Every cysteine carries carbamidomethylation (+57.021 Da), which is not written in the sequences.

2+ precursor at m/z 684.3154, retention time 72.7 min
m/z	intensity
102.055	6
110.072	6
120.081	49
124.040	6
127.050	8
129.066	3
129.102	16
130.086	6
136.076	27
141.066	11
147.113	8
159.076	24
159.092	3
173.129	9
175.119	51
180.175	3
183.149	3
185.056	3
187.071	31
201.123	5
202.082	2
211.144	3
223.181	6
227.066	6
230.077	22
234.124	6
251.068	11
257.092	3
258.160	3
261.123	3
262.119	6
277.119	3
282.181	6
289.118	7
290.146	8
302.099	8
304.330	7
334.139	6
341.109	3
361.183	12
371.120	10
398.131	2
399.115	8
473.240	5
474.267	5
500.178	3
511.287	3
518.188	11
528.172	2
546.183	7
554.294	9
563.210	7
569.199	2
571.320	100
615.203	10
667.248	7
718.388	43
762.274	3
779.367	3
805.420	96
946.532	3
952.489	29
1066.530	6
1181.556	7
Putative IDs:
1) GEDNFSFPLADR (near certain, 99%)
Molecular formula: C60H86N16O21
Mass error: +0.7 ppm
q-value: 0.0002
Precursor neutral mass: 1366.616 Da
Assignments:
102.055	6	immonium E
110.072	6	unassigned
120.081	49	immonium F
124.040	6	unassigned
127.050	8	unassigned
129.066	3	unassigned
129.102	16	unassigned
130.086	6	unassigned
136.076	27	unassigned
141.066	11	unassigned
147.113	8	unassigned
159.076	24	a2
159.092	3	unassigned
173.129	9	unassigned
175.119	51	y1
180.175	3	unassigned
183.149	3	internal PL-28
185.056	3	unassigned
187.071	31	b2
201.123	5	unassigned
202.082	2	internal DN-28
211.144	3	internal PL
223.181	6	unassigned
227.066	6	unassigned
230.077	22	internal DN
234.124	6	internal NF-28
251.068	11	unassigned
257.092	3	unassigned
258.160	3	unassigned
261.123	3	unassigned
262.119	6	internal NF
277.119	3	unassigned
282.181	6	internal PLA
289.118	7	unassigned
290.146	8	y2
302.099	8	b3
304.330	7	unassigned
334.139	6	unassigned
341.109	3	unassigned
361.183	12	y3
371.120	10	unassigned
398.131	2	b4-18
399.115	8	b4-17
473.240	5	unassigned
474.267	5	y4
500.178	3	unassigned
511.287	3	unassigned
518.188	11	unassigned
528.172	2	unassigned
546.183	7	b5-17
554.294	9	y5-17
563.210	7	b5
569.199	2	unassigned
571.320	100	y5
615.203	10	unassigned
667.248	7	unassigned
718.388	43	y6
762.274	3	unassigned
779.367	3	unassigned
805.420	96	y7
946.532	3	unassigned
952.489	29	y8
1066.530	6	y9
1181.556	7	y10

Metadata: The protease here was trypsin. Acquired on Q Exactive.